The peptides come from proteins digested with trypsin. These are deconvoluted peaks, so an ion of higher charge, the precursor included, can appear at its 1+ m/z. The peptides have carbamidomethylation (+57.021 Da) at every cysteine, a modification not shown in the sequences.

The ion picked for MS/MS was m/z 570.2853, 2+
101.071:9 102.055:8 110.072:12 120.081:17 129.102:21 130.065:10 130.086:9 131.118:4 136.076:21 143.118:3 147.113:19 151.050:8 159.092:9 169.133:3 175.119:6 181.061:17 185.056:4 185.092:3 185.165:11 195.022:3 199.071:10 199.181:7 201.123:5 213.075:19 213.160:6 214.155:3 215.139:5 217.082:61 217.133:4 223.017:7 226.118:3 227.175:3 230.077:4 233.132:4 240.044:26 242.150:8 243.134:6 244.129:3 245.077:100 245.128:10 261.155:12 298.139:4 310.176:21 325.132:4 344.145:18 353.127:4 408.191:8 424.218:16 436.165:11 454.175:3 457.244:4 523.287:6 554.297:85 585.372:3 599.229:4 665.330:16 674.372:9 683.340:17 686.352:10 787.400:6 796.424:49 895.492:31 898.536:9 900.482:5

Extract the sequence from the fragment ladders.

The 2+ precursor ion, m/z 570.2853, has neutral mass 1138.556 Da.

The y ladder begins at 19.018 (water plus a proton) and is read from the C-terminus:
y1 147.113: +128.095 = K
y2 310.176: +163.063 = Y
y3 457.244: +147.068 = F
y4 554.297: +97.053 = P
y5 683.340: +129.043 = E
y6 796.424: +113.084 = L/I
y7 895.492: +99.068 = V
Intact peptide (MH+) less the final y ion: 244.07 = perhaps D + E, or M(+15.99) + P (order unknown)

The b ladder begins at 1.007 (a proton) and is read from the N-terminus:
b2 245.077: +244.070 = perhaps D + E, or M(+15.99) + P (order unknown)
b3 344.145: +99.068 = V

That gives [244.070]VLEPFYK; these steps do not settle the rest. L = Leu or Ile.

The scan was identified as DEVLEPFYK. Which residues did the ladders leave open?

DE weighs 244.070, for the gap of 244.070.
The whole peptide comes to 1138.555 Da, against 1138.556 measured.

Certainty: almost certain
Interpreted peaks: E immonium at 102.055, F immonium at 120.081, y1-H2O at 129.102, y1-NH3 at 130.086, Y immonium at 136.076, y1 at 147.113, int. VL-CO at 185.165, int. VL at 213.160, int. LE-CO at 215.139, a2 at 217.082, int. PF-CO at 217.133, int. LE at 243.134, b2 at 245.077, int. PF at 245.128, y2 at 310.176, b3 at 344.145, int. PFY at 408.191, y3 at 457.244, y4 at 554.297, y5-H2O at 665.330, y5 at 683.340, y6 at 796.424, y7 at 895.492